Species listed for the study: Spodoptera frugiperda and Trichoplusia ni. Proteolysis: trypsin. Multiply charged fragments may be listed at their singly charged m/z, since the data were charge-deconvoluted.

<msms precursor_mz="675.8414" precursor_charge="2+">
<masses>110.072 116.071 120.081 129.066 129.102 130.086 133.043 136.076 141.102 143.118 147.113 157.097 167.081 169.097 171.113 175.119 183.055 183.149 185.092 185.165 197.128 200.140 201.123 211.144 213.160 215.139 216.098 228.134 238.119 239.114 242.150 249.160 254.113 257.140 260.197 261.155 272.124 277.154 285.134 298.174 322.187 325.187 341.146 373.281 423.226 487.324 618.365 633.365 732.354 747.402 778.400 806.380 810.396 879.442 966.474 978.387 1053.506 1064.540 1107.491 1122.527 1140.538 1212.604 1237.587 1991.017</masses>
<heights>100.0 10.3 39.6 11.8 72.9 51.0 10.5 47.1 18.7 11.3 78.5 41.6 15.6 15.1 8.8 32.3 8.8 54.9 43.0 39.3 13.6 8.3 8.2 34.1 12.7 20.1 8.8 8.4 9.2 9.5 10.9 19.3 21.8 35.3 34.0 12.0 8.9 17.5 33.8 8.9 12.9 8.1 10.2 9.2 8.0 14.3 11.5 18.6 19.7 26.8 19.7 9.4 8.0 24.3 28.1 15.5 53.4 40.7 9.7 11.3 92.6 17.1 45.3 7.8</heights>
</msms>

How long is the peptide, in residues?
Residue count: 12.

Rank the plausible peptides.
LPSSSTC[Carbamidomethyl]MNLLK
Estimated confidence: almost certain, 99%
Lower-ranked matches: none

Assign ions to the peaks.
129.102 = y1-H2O, 130.086 = y1-NH3, 133.043 = immonium C(cam), 147.113 = y1, 183.149 = a2, 211.144 = b2, 254.113 = int(PSS-H2O), 260.197 = y2, 272.124 = int(PSS), 298.174 = b3, 373.281 = y3, 487.324 = y4, 618.365 = y5, 778.400 = y6, 879.442 = y7, 966.474 = y8, 1053.506 = y9, 1122.527 = y10-H2O, 1140.538 = y10, 1237.587 = y11

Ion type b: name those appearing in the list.
b2 and b3.

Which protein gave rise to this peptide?
Ubiquitin-protein ligase E3C (LOC118269654, A0A9R0EKJ6, Spodoptera frugiperda), residues 1051 to 1062 (other genes whose proteins hold it: 2).